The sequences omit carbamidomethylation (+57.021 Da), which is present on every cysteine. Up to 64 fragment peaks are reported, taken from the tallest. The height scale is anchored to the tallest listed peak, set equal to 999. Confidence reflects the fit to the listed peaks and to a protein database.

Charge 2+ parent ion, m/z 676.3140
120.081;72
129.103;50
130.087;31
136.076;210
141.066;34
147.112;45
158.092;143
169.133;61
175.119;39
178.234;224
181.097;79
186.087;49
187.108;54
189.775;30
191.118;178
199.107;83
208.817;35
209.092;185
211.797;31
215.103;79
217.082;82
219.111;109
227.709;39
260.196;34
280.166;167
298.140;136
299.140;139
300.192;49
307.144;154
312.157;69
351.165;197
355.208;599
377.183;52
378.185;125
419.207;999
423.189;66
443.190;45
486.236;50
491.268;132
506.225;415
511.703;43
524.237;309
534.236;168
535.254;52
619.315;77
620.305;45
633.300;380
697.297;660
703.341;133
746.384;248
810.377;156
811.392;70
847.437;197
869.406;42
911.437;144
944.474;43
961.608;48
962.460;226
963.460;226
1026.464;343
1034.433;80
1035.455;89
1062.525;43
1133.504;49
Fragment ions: [(175.119, "y1"), (419.207, "y3"), (534.236, "y4"), (697.297, "y5"), (810.377, "y6"), (911.437, "y7"), (1026.464, "y8"), (158.092, "y1-NH3"), (355.208, "y3-CH4SO"), (633.300, "y5-CH4SO"), (746.384, "y6-CH4SO"), (847.437, "y7-CH4SO"), (962.460, "y8-CH4SO"), (209.092, "b2-H2O"), (423.189, "b4-H2O"), (524.237, "b5-H2O"), (199.107, "a2"), (312.157, "int(PVD)"), (136.076, "imm(Y)"), (963.460, "y8-CH4SO+i")]
Putative peptide: EPVDTIYDPM[+15.9949]R (0.99)
Precursor error: +0.7 ppm
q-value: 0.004
Measured neutral mass: 1350.613 Da
Residues whose order the peaks leave open: E1-V3, P9-M10

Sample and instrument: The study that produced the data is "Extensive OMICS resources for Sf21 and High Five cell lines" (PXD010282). The study's record names Spodoptera frugiperda and Trichoplusia ni. Sample conditions: strain: High Five; material: cells; extract: tryptic peptides, high pH reversed-phase prefractionated; method: MaxQuant Andromeda peak list, HCD FTMS. Peptides were produced with trypsin as the protease. Fragments with a clear isotope pattern were recalculated as singly charged ions.